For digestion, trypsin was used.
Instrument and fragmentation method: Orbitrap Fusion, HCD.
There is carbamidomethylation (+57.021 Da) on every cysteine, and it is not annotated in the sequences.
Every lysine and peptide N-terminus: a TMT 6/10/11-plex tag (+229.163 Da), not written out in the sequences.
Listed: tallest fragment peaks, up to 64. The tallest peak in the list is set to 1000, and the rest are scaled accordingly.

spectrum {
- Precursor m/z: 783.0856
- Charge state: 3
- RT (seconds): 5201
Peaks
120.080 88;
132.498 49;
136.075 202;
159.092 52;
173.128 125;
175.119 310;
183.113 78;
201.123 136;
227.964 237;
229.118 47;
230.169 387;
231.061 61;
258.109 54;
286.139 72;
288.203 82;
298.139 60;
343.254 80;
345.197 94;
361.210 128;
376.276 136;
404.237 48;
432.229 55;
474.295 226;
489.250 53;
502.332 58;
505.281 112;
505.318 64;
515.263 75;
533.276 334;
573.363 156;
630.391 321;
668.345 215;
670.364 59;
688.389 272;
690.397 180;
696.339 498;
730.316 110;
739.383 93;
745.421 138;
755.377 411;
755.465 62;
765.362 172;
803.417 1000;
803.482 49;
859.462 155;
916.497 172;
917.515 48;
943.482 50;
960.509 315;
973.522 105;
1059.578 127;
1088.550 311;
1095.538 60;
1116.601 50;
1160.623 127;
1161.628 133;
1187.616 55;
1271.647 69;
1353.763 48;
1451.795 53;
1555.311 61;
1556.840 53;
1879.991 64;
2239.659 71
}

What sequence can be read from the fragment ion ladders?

The uncharged mass of the precursor at m/z 783.0856 (3+) is 2346.235 Da.

The y series goes from the C-terminus, and its starting value is water plus a proton (19.018):
y1 175.119: +156.101 = R
y2 288.203: +113.084 = L/I
y4 502.332: +214.129 = a mass that would fit L/I + T
y 630.391: +128.059 = a mass that would fit Q, or A + G
y 745.421: +115.030 = D
y 859.462: +114.041 = N
y 960.509: +101.047 = T
y 1059.578: +99.069 = V
y 1160.623: +101.045 = T
From the final y ion to the whole peptide (MH+): 1186.62 = a gap that this step does not resolve

b series, N-terminal residue first, counted from a proton (1.007):
b1 361.210: +360.203 = M with the terminal +229.16
b2 474.295: +113.085 = L/I
b3 573.363: +99.068 = V
b4 688.389: +115.026 = D
b5 803.417: +115.028 = D
b6 916.497: +113.080 = L/I
b7 973.522: +57.025 = G
b8 1088.550: +115.028 = D
b9 1187.616: +99.066 = V

What the steps support is MLVDDLGDVTVTND[128.059 Da][214.129 Da]LR; they leave the rest open. Leu and Ile weigh the same, so both are written L.

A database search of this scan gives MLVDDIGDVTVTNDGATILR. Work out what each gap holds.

128.059 Da is GA, whose residues add up to 128.059.
214.129 Da is TI, whose residues add up to 214.132.
Peptide mass: 2346.230 Da (calculated).

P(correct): 99%
Interpreted peaks: 803.42 = b5; 230.17 = tag ion; 630.39 = y6; 960.51 = y9; 1088.55 = b8; 175.12 = y1; 688.39 = b4; 474.30 = b2; 916.50 = b6; 573.36 = b3; 859.46 = y8; 745.42 = y7; 201.12 = int(VT); 1161.63 = y11 isotope; 361.21 = b1; 1059.58 = y10; 1160.62 = y11; 173.13 = int(VT-CO); 973.52 = b7; 288.20 = y2; 183.11 = int(VT-H2O); 286.14 = int(DIG); 231.06 = int(DD); 502.33 = y4; 1187.62 = b9; 943.48 = y9-NH3; 229.12 = int(DI)